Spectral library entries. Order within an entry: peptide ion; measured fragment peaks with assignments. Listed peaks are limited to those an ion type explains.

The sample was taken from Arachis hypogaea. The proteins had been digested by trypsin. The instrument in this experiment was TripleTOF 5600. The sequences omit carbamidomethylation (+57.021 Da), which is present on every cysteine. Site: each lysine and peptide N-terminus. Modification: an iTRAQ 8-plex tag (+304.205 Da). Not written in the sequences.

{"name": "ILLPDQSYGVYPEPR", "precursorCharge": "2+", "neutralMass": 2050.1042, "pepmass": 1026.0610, "mz": [175.121, 255.148, 272.171, 305.212, 390.301, 418.291, 531.384, 616.467, 661.330, 817.418, 856.548, 1067.524, 1195.557, 1310.588, 1390.631, 1407.653, 2051.102], "intensity": [2, 3, 10, 7, 3, 24, 17, 3, 4, 2, 3, 4, 7, 2, 1, 20, 100], "ion": ["y1", "y2-NH3", "y2", "intact tag", "a1", "b1", "b2", "a3", "y5", "y7", "b5", "y9", "y10", "y11", "y12-NH3", "y12", "p"]}
ID confidence: confident, 99%